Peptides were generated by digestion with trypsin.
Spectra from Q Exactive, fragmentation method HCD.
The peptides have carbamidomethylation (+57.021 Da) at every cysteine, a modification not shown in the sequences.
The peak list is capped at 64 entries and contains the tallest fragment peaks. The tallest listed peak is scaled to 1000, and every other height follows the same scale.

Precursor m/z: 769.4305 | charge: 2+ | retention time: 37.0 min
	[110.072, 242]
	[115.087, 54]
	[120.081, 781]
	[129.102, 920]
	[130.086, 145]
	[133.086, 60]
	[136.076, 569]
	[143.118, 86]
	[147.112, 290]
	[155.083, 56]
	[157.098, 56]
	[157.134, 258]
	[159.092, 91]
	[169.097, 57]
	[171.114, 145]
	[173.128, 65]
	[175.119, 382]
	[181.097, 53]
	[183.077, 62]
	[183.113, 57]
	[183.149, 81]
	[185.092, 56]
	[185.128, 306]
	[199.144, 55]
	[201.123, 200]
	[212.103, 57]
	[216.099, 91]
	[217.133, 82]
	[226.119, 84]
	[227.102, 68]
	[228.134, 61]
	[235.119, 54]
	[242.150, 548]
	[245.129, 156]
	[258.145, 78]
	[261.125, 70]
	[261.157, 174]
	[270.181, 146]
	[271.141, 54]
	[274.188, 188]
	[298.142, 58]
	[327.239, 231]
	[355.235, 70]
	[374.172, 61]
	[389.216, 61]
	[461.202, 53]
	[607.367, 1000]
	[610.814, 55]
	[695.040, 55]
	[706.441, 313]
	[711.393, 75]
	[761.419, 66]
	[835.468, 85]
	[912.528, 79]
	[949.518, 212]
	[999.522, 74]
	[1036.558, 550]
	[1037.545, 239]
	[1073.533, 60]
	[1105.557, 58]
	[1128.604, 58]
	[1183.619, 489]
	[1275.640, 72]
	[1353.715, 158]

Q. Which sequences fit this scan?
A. ALGLFSNEVPHVVR, high, 99%

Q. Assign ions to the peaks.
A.
ion	m/z
Imm-H	110.07
Imm-F	120.08
internal LG-CO	143.12
a2	157.13
internal LG	171.11
y1	175.12
b2	185.13
internal VV	199.14
internal PH	235.12
b3	242.15
y2	274.19
a4	327.24
b4	355.24
y5	607.37
y6	706.44
y7	835.47
y8	949.52
y9	1036.56
y10	1183.62
y12	1353.72

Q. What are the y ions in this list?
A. y1, y2, y5, y6, y7, y8, y9, y10 and y12.